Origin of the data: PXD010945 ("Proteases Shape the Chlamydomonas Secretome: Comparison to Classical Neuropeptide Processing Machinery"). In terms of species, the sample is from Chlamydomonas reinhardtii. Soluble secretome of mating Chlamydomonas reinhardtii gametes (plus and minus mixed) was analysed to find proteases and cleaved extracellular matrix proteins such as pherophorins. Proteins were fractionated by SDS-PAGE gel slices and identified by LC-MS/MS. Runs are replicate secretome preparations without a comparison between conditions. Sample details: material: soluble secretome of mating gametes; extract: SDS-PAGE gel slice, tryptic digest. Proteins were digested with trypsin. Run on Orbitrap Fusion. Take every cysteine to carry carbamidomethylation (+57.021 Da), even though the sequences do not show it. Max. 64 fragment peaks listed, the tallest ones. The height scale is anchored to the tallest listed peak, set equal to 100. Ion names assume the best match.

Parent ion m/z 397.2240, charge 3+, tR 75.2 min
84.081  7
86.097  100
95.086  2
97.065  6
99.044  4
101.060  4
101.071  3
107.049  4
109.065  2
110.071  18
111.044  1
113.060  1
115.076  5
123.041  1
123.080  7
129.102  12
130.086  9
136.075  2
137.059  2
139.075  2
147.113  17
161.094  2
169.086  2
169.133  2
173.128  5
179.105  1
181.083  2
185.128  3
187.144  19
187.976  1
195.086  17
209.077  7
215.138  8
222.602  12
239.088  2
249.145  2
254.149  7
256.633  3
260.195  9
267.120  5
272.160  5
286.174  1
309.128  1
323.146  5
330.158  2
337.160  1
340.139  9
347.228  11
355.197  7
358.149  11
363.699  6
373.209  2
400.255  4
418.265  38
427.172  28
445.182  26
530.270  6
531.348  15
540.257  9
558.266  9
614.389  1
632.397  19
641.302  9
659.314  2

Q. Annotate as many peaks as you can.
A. 147.113 (y_1) | 260.195 (y_2) | 347.228 (y_3) | 418.265 (y_4) | 531.348 (y_5) | 632.397 (y_6) | 195.086 (b_2) | 358.149 (b_3) | 445.182 (b_4) | 558.266 (b_5) | 659.314 (b_6) | 330.158 (b_6^2) | 129.102 (y_1-H2O) | 130.086 (y_1-NH3) | 400.255 (y_4-H2O) | 614.389 (y_6-H2O) | 340.139 (b_3-H2O) | 427.172 (b_4-H2O) | 540.257 (b_5-H2O) | 641.302 (b_6-H2O) | 530.270 (a_5) | 185.128 (internal-IA) | 187.144 (internal-IT-CO) | 215.138 (internal-IT) | 254.149 (internal-IAS-H2O) | 272.160 (internal-IAS) | 286.174 (internal-TIA) | 373.209 (internal-TIAS) | 84.081 (imm(K-NH3)) | 86.097 (imm(L/I)) | 110.071 (imm(H)) | 136.075 (imm(Y))

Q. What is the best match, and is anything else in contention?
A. HGYSITIASIK (99%)